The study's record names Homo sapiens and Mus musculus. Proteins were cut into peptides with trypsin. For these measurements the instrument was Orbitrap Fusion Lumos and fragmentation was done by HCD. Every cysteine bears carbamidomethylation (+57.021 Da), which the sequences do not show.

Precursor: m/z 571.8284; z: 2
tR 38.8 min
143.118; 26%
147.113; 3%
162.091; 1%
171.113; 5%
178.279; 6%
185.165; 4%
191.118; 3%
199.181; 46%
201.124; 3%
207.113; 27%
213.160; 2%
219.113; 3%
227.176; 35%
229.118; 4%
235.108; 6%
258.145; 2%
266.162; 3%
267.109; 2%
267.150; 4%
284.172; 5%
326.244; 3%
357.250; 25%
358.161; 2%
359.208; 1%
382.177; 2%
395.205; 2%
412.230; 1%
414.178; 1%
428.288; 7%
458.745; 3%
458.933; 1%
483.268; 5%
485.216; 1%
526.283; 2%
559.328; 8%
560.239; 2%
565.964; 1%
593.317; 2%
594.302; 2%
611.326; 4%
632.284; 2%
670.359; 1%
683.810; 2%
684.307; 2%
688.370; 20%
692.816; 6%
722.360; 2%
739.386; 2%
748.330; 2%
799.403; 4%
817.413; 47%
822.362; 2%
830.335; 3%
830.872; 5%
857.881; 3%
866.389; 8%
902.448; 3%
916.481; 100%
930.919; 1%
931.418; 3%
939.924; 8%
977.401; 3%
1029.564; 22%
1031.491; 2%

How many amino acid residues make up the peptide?
Residue count: 10.

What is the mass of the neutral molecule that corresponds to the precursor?
M = (m/z − 1.00728) × 2 = 1141.642 Da.

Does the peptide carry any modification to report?
None.

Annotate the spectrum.
147.113 y1 | 357.250 y3 | 428.288 y4 | 559.328 y5 | 688.370 y6 | 817.413 y7 | 916.481 y8 | 458.745 y8²⁺ | 1029.564 y9 | 227.176 b2 | 326.244 b3 | 670.359 y6-H2O | 799.403 y7-H2O | 199.181 a2 | 185.165 LV-CO internal | 201.124 VE-CO internal | 213.160 LV internal | 229.118 VE internal | 358.161 VEE internal

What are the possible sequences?
ILVEEMAPLK
Match confidence: 99%
Further peaks fit a co-eluting peptide: GLSFFAFEHSEEYQQAQHK, charge 4, m/z 571.52; its peaks: 171.113 b2 | 258.145 b3 | 284.172 y2 | 412.230 y3 | 483.268 y4 | 611.326 y5 | 739.386 y6 | 902.448 y7 | 1031.491 y8